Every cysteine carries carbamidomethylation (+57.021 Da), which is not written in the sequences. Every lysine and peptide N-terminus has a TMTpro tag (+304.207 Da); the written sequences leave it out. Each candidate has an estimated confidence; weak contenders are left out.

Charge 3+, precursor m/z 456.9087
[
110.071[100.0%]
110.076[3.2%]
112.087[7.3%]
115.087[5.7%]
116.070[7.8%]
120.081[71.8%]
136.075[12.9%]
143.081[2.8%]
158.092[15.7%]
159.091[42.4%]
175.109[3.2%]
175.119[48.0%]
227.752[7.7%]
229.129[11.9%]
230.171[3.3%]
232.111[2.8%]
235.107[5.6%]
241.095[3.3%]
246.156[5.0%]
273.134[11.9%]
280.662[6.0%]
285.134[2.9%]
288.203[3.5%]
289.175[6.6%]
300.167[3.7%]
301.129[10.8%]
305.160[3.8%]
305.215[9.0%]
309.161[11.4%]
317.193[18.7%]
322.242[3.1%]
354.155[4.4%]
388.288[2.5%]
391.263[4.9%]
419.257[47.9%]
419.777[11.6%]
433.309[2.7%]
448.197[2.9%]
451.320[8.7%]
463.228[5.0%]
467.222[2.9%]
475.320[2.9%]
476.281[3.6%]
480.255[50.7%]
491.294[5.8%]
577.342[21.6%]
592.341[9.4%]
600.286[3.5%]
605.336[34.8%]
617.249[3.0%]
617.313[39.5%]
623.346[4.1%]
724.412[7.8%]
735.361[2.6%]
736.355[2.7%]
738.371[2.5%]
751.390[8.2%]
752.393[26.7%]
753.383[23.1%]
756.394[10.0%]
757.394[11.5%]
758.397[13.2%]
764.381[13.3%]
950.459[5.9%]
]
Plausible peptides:
* NWFHYAAR | 99%
Modifications: only the fixed ones
Formula: C59[13C]7H90N16[15N]2O14
Monoisotopic mass: 1367.7059 Da
Mass error: -1.2 ppm
Share of listed intensity explained: 75%
Neutral mass: 1367.704 Da
Residues the ladder does not order: none
Explained peaks: {"immonium H": 110.071, "immonium F": 120.081, "y4": 480.255, "y1": 175.119, "b1": 419.257, "immonium W": 159.091, "y5": 617.313, "b2": 605.336, "a2": 577.342, "y3": 317.193, "y1-NH3": 158.092, "y6": 764.381, "immonium Y": 136.075, "HY-CO internal": 273.134, "y2-NH3": 229.129, "y5^2+": 309.161, "HY internal": 301.129, "whole tag": 305.215, "a3": 724.412, "immonium R-NH3": 112.087, "y7": 950.459, "AA-CO internal": 115.087, "YA internal": 235.107, "y2": 246.156, "y4-NH3": 463.228, "a1": 391.263, "y3-NH3": 300.167, "y5-NH3": 600.286, "FHY internal": 448.197, "FH internal": 285.134, "y7-NH3^2+": 467.222, "AA internal": 143.081}

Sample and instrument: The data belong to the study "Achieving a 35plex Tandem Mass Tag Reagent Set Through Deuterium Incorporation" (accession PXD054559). Sample from Homo sapiens. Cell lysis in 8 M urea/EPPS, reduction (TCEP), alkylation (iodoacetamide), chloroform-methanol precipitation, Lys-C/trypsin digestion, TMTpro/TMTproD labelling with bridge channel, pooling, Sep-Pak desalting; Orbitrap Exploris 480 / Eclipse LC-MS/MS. Sample details: material: cells. Enzyme used for proteolysis: trypsin. Fragment ions were generated by HCD.